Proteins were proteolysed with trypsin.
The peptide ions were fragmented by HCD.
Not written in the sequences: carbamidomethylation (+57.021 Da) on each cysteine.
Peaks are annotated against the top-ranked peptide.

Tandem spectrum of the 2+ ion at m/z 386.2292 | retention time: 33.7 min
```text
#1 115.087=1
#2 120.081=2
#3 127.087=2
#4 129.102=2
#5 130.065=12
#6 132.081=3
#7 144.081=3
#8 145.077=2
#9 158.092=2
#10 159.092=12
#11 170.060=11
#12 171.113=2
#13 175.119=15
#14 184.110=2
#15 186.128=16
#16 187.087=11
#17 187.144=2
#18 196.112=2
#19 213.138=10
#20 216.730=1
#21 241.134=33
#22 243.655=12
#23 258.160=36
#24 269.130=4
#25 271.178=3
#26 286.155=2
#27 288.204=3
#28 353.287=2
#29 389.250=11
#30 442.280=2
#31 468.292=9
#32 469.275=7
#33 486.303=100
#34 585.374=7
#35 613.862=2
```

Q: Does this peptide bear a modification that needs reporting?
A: No, none.

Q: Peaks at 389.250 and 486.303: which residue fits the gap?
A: The residue matching the gap of 97.053 is proline (P), residue mass 97.053.

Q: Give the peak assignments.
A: 175.119 (y(1)); 288.204 (y(2)); 389.250 (y(3)); 486.303 (y(4)); 243.655 (y(4)++); 585.374 (y(5)); 286.155 (b(2)); 158.092 (y(1)-NH3); 271.178 (y(2)-NH3); 468.292 (y(4)-H2O); 469.275 (y(4)-NH3); 258.160 (a(2)); 159.092 (imm. W)

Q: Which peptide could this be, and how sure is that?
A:
- WVPTLR | 99%